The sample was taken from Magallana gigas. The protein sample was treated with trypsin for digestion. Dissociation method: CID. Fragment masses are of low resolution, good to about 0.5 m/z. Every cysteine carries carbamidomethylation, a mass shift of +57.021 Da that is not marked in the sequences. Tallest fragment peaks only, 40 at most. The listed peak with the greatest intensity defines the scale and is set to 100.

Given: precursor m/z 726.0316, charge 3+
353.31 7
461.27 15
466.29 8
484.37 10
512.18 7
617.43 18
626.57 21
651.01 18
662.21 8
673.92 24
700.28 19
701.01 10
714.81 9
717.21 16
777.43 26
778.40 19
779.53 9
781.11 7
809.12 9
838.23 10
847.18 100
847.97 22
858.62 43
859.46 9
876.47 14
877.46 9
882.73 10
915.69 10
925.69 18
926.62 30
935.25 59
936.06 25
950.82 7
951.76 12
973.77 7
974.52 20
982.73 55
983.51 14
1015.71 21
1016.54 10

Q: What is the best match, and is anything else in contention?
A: VIISAPSADAPMFVCGVNAEK (confidence 99%)

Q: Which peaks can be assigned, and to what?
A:
461.27	y4
466.29	b5-H2O
484.37	b5
617.43	y6
626.57	y11++
651.01	b13++
662.21	y12++
700.28	b14++
777.43	y7
809.12	b16++
847.18	y16++
858.62	b17++
876.47	y8
877.46	y8 M+1
882.73	y17++
915.69	b18++
925.69	b10 or y18++
982.73	y19++
1015.71	b20++

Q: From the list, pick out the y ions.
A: y4, y6, y7, y8, y11, y12, y16, y17 and y19.